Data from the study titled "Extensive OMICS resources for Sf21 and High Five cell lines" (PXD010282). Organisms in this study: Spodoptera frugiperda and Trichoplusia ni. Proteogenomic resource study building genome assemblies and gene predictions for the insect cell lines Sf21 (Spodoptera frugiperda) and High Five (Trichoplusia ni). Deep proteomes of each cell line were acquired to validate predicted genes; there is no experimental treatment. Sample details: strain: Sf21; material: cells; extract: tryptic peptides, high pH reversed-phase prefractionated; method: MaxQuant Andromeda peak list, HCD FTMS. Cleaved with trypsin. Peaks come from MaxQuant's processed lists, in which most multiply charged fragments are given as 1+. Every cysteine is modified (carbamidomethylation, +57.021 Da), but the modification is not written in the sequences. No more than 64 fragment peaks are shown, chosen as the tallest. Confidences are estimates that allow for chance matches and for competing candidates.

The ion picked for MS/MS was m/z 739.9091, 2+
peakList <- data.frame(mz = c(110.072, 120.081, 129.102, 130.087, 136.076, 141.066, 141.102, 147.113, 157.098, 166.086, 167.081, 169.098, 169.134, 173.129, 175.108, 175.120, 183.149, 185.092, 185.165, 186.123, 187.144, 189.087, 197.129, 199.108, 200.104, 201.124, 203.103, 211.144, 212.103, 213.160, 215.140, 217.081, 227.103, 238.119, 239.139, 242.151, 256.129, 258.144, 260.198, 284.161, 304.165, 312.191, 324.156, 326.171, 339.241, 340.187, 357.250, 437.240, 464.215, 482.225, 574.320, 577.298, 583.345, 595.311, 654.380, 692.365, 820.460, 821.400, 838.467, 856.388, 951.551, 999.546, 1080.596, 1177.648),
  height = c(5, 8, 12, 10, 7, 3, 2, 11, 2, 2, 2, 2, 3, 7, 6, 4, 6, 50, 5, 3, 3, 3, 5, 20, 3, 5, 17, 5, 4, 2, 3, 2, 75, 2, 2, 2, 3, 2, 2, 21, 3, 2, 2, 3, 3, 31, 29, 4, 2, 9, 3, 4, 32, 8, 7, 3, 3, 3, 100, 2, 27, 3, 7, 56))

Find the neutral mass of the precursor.
The value is 1477.804 Da, the product of (m/z − 1.00728) and 2.

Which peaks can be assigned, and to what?
129.102 -> y1-H2O; 130.087 -> y1-NH3; 141.102 -> int(AP-CO); 147.113 -> y1; 169.098 -> int(AP); 169.134 -> int(VP-CO); 173.129 -> int(TV-CO); 175.108 -> a2; 183.149 -> int(LP-CO); 185.092 -> b2-H2O; 197.129 -> int(VP); 199.108 -> int(PE-CO); 201.124 -> int(TV); 203.103 -> b2; 211.144 -> int(LP); 227.103 -> int(PE); 238.119 -> int(PSA-H2O); 256.129 -> int(PSA); 260.198 -> y2; 284.161 -> b3-H2O; 324.156 -> int(PEP); 326.171 -> int(VPE); 339.241 -> y3-H2O; 340.187 -> int(PEL); 357.250 -> y3; 437.240 -> int(PELP); 482.225 -> int(PSAPE); 583.345 -> y5; 595.311 -> int(PELPSA); 654.380 -> y6; 820.460 -> y8-H2O; 838.467 -> y8; 951.551 -> y9; 1080.596 -> y10; 1177.648 -> y11

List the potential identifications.
TTVPELPSAPEPLK (0.99)